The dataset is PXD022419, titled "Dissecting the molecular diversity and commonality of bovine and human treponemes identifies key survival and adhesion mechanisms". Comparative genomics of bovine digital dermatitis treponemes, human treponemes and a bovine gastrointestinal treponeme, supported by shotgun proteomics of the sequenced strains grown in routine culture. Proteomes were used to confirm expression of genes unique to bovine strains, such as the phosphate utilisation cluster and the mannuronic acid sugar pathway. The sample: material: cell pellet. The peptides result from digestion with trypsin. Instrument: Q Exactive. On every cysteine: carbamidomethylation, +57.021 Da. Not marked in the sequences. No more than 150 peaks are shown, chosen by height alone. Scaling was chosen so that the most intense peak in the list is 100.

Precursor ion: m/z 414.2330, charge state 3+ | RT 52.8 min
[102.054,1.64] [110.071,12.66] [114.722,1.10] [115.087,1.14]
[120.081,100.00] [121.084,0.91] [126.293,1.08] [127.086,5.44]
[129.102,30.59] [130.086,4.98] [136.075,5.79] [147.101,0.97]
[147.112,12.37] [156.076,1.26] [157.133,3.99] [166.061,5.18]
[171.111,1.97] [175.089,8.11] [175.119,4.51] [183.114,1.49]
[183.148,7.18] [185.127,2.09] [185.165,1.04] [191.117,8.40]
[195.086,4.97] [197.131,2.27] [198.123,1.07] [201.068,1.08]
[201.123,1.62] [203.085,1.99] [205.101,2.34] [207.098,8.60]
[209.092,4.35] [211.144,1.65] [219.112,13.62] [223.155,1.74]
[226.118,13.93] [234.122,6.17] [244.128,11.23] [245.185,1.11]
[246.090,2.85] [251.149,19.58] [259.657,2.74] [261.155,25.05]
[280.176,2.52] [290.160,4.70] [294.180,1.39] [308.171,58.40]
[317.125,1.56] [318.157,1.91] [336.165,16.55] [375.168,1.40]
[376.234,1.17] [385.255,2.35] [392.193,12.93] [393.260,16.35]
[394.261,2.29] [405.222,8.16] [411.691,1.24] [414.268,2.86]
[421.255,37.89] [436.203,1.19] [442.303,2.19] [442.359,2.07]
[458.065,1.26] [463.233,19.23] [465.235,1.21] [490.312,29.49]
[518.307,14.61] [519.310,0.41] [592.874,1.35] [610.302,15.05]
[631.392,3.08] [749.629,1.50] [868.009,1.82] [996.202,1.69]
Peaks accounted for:
| m/z | ion |
|---|---|
| 147.112 | y1 +K |
| 261.155 | y2 +N |
| 392.193 | y3 +M |
| 463.233 | y4 +A |
| 610.302 | y5 +F |
| 251.149 | b2 +IH |
| 308.171 | b3 +G |
| 421.255 | b4 +I |
| 518.307 | b5 +P |
| 259.657 | b5^2 |
| 631.392 | b6 +I |
| 129.102 | y1-H2O |
| 130.086 | y1-NH3 |
| 244.128 | y2-NH3 |
| 375.168 | y3-NH3 |
| 290.160 | b3-H2O |
| 223.155 | a2 |
| 280.176 | a3 |
| 393.260 | a4 |
| 490.312 | a5 |
| 171.111 | internal GI |
| 175.089 | internal AM-CO |
| 183.148 | internal IP-CO |
| 191.117 | internal FA-CO |
| 195.086 | internal HG |
| 203.085 | internal AM |
| 211.144 | internal IP |
| 219.112 | internal FA |
| 246.090 | internal MN |
| 317.125 | internal AMN |
| 405.222 | internal HGIP |
| 110.071 | imm. H |
| 120.081 | imm. F |
| 121.084 | imm. F+i |
| 394.261 | a4+i |
| 519.310 | b5+i |
Proposed sequence: IHGIPIFAMNK, 0.99
Modified residues: none
Error: -2.1 ppm
Share of listed intensity explained: 81%
Bonds covered: 9 of 10
From protein: Redox-sensing transcriptional repressor Rex (rex, A0AA87TDX8)
Position in protein: 127-137
Measured neutral mass: 1239.677 Da
Order not fixed by the main ion series: I1-H2